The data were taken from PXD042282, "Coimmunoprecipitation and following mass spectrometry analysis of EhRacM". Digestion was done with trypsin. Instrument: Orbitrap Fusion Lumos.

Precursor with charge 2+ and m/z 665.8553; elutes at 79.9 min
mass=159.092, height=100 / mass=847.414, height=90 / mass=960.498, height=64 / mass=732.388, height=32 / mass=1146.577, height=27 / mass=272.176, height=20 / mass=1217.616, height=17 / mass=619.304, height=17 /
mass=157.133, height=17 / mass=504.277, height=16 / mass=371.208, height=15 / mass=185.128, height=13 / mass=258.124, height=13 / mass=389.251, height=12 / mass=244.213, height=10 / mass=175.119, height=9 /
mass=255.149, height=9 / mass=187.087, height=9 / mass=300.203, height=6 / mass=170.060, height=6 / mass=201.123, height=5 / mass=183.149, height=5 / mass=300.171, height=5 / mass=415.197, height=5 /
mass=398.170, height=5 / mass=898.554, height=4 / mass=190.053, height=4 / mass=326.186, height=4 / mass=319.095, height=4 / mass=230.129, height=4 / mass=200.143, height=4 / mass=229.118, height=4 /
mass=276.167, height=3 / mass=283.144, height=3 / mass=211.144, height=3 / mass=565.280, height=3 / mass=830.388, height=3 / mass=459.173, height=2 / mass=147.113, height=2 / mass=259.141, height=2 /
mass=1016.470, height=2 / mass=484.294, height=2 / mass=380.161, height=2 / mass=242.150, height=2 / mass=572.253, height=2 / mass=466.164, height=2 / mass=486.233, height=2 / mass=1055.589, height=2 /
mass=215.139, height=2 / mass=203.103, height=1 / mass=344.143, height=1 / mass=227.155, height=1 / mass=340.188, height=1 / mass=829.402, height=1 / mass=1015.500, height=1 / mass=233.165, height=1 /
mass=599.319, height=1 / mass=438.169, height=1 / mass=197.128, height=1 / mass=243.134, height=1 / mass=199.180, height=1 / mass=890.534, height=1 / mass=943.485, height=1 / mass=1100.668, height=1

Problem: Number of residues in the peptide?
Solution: Residues: 11.

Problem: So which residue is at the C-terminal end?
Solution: That is arginine (R).

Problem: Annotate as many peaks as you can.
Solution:
  175.119 y1 +R
  276.167 y2 +T
  389.251 y3 +I
  504.277 y4 +D
  619.304 y5 +D
  732.388 y6 +I
  847.414 y7 +D
  960.498 y8 +L
  1146.577 y9 +W
  1217.616 y10 +A
  185.128 b2 +IA
  371.208 b3 +W
  484.294 b4 +L
  599.319 b5 +D
  259.141 y2-NH3
  829.402 y7-H2O
  830.388 y7-NH3
  565.280 y9-NH3++
  157.133 a2
  197.128 int IT-H2O
  201.123 int LD-CO
  215.139 int IT
  229.118 int LD
  230.129 int AW-CO
  258.124 int AW
  272.176 int WL-CO
  300.171 int WL
  344.143 int DID
  415.197 int WLD
  459.173 int DIDD
  486.233 int AWLD
  159.092 imm W

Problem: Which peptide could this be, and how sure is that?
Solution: IAWLDIDDITR
Confidence: firm
Alternative assignments: none found

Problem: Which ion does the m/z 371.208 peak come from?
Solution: At m/z 371.208: b3, corresponding to the first 3 residues (IAW), charge 1+.

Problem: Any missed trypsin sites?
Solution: Missed sites: 0.